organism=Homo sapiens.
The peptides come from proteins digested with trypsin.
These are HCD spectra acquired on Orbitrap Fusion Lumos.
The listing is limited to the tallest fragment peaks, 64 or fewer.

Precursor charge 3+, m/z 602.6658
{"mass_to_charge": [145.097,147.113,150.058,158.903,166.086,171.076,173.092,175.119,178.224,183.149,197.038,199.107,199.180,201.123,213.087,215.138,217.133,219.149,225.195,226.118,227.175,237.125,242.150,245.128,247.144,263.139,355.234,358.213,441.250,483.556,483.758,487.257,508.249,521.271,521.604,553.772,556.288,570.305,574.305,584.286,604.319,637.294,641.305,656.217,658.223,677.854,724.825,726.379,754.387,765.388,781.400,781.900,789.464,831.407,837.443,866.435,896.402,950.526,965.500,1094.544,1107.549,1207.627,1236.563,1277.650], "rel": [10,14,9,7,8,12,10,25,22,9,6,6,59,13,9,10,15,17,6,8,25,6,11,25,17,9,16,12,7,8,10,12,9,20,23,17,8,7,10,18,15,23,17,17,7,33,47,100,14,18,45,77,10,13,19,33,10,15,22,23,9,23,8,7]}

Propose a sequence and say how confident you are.
LLQPFLEVTKEAFDR (99%)

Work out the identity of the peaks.
y1+ = 175.12, y4+ = 508.25, y5+ = 637.29, y6+ = 765.39, y7+ = 866.44, y8+ = 965.50, y9+ = 1094.54, y10+ = 1207.63, y10++ = 604.32, y11++ = 677.85, y12++ = 726.38, b2+ = 227.18, b3+ = 355.23, y13-H2O++ = 781.40, y13-NH3++ = 781.90, a2+ = 199.18, internal VT = 201.12, internal PF-CO = 217.13, internal QP = 226.12, internal LQ = 242.15, internal PF = 245.13, internal PFL = 358.21, internal PFLE = 487.26

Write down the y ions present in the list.
y1, y4, y5, y6, y7, y8, y9, y10, y11 and y12.

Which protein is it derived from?
L-xylulose reductase (DCXR, Q7Z4W1), residues 88 to 102.

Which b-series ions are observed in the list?
b2 and b3.